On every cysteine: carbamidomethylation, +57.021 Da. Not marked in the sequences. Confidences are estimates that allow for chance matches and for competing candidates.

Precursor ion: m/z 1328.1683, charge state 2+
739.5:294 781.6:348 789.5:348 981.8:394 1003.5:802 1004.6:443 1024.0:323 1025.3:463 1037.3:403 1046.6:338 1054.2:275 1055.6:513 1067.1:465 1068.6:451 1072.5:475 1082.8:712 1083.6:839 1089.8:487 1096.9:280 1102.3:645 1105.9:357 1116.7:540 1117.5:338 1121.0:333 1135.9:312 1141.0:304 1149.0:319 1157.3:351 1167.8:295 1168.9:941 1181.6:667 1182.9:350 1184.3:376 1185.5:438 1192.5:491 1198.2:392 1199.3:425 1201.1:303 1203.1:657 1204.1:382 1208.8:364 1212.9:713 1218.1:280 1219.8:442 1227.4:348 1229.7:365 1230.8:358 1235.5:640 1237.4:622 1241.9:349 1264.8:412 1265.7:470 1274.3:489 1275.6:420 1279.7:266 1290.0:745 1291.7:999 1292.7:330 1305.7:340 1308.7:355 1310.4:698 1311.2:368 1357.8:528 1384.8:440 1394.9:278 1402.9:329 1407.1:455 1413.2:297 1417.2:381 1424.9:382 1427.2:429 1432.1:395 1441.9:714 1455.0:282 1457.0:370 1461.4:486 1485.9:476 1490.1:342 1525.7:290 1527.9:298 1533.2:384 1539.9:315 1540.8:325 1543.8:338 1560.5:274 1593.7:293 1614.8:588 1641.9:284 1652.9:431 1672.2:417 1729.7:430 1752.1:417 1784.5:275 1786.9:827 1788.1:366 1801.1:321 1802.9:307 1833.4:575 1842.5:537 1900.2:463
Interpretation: ELSLAGNALGDEGAQLLCESLLEPR (90%)
Mods: only the fixed ones
Error: -0.0 ppm
Backbone bonds with an ion: 8 of 24
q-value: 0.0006
Neutral mass: 2654.322 Da
Stretches of unproven order: E1-L9, G13-A14, C18-R25
Peak annotations: b(8)-NH3 at 739.5, y(8) at 1003.5, y(8)+i at 1004.6, y(9) at 1116.7, y(9)+i at 1117.5, y(10) at 1229.7, y(11) at 1357.8, y(13) at 1485.9, y(14) at 1614.8, b(17) at 1652.9, y(15) at 1729.7, y(16) at 1786.9

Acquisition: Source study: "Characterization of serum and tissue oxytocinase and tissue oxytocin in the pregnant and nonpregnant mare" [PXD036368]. Derived from Equus caballus. Proteins were cut into peptides with trypsin. Spectrometer: Orbitrap Fusion. MS2 resolution: low (0.5 m/z tolerance).